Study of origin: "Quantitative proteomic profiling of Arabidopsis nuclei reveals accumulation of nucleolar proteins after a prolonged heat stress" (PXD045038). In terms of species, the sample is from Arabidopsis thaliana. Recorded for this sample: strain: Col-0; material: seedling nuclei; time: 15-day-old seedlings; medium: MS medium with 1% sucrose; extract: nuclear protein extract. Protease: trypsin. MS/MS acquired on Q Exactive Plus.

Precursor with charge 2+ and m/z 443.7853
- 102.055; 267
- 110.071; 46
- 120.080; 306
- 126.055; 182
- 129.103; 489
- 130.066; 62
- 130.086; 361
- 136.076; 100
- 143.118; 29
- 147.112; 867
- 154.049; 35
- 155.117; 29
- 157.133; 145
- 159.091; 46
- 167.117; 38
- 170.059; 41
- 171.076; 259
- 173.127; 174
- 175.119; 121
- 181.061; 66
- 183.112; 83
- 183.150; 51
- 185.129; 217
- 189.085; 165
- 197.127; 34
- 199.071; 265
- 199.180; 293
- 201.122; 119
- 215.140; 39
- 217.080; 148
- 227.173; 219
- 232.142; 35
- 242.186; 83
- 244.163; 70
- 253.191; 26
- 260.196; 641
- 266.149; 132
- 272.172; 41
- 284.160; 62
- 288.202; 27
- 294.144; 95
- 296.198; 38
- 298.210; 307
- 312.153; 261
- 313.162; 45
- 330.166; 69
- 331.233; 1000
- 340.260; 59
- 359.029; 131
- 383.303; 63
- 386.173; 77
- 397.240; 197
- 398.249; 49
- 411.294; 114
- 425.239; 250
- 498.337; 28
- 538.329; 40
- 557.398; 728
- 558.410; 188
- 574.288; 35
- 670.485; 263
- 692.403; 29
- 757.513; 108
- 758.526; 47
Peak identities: 147.112 (y1), 260.196 (y2), 331.233 (y3), 557.398 (y5), 670.485 (y6), 757.513 (y7), 217.080 (b2), 330.166 (b3), 129.103 (y1-H2O), 130.086 (y1-NH3), 242.186 (y2-H2O), 199.071 (b2-H2O), 312.153 (b3-H2O), 425.239 (b4-H2O), 538.329 (b5-H2O), 102.055 (a1), 189.085 (a2), 157.133 (internal LA-CO), 173.127 (internal SL-CO), 183.112 (internal SL-H2O), 185.129 (internal LA), 199.180 (internal LL-CO), 201.122 (internal SL), 227.173 (internal LL), 298.210 (internal LLA), 340.260 (internal LLL), 411.294 (internal LLLA)
Best candidate: ESLLLALK (very high)
Mods: none
Molecular formula: C41H75N9O12
Theoretical neutral mass: 885.5535 Da
Error: +2.8 ppm
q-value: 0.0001
Residues the ladder does not order: none